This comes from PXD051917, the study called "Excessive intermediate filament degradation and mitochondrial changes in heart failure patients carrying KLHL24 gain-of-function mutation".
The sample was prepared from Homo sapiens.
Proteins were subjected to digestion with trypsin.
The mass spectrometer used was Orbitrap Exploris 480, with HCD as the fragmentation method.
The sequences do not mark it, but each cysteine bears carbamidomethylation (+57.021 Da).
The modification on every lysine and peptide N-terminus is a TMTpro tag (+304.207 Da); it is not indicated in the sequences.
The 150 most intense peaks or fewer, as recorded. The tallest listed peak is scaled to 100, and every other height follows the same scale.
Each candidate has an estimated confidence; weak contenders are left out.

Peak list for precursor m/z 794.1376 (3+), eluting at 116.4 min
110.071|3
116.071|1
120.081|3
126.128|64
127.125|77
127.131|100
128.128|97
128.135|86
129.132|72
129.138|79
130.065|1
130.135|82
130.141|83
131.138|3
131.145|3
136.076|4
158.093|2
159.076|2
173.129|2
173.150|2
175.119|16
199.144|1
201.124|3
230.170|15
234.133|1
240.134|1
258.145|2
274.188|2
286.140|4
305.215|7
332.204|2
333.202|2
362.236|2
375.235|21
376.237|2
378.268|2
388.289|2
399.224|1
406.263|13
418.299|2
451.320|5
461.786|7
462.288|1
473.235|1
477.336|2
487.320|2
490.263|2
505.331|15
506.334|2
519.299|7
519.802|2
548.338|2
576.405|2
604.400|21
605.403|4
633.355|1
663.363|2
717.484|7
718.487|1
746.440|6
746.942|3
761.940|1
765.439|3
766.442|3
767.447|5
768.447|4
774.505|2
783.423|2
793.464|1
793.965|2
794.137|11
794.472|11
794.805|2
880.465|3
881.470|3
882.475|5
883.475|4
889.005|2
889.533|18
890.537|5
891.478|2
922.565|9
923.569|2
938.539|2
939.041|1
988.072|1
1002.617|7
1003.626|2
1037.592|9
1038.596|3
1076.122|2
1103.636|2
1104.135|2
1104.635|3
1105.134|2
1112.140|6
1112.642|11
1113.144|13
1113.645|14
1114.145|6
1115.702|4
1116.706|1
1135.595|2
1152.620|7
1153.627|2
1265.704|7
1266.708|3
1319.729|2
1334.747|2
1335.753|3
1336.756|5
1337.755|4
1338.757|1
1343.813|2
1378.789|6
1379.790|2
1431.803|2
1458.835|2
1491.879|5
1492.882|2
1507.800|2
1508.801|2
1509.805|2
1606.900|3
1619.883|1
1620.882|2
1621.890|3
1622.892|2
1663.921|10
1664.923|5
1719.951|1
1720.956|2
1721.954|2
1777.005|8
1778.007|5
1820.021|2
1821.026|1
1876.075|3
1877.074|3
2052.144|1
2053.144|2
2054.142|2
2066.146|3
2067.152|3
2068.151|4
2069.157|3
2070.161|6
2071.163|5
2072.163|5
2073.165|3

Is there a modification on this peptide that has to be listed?
None to report.

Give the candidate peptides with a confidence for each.
TVVLGDLLIDDKDTVR, probability 99%

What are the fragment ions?
126.128 (tag reporter), 127.125 (tag reporter), 127.131 (tag reporter), 128.128 (tag reporter), 128.135 (tag reporter), 129.132 (tag reporter), 129.138 (tag reporter), 130.135 (tag reporter), 130.141 (tag reporter), 131.138 (tag reporter), 131.145 (tag reporter), 158.093 (y1-NH3), 173.129 (internal TV-CO), 175.119 (y1), 199.144 (internal VV), 201.124 (internal TV), 274.188 (y2), 286.140 (internal LGD), 305.215 (whole tag), 375.235 (y3), 376.237 (y3 M+1), 378.268 (a1), 399.224 (internal LGDL), 406.263 (b1), 461.786 (y5++), 462.288 (y5++ M+1), 473.235 (y4-NH3), 477.336 (a2), 487.320 (b2-H2O), 490.263 (y4), 505.331 (b2), 506.334 (b2 M+1), 519.299 (y6++), 519.802 (y6++ M+1), 548.338 (internal DK), 576.405 (a3), 604.400 (b3), 605.403 (b3 M+1), 633.355 (y8++), 663.363 (internal DDK), 717.484 (b4), 718.487 (b4 M+1), 746.440 (y10++), 746.942 (y10++ M+1), 774.505 (b5), 794.137 (precursor+++), 794.472 (precursor+++ M+1), 794.805 (precursor+++ M+2), 889.005 (y13++), 889.533 (b6), 890.537 (b6 M+1), 922.565 (y5), 923.569 (y5 M+1), 938.539 (y14++), 939.041 (y14++ M+1), 988.072 (y15++), 1002.617 (b7), 1003.626 (b7 M+1), 1037.592 (y6), 1038.596 (y6 M+1), 1103.636 (b15++), 1104.135 (b15++ M+1), 1104.635 (b15++ M+2), 1105.134 (b15++ M+3), 1115.702 (b8), 1116.706 (b8 M+1), 1135.595 (y7-NH3), 1152.620 (y7), 1153.627 (y7 M+1), 1265.704 (y8), 1266.708 (y8 M+1), 1343.813 (b10), 1378.789 (y9), 1379.790 (y9 M+1), 1458.835 (b11), 1491.879 (y10), 1492.882 (y10 M+1), 1606.900 (y11), 1663.921 (y12), 1664.923 (y12 M+1), 1777.005 (y13), 1778.007 (y13 M+1), 1876.075 (y14), 1877.074 (y14 M+1)

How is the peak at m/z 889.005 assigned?
m/z 889.005 is identified as y13++, representing the last 13 residues (LGDLLIDDKDTVR), charge 2+.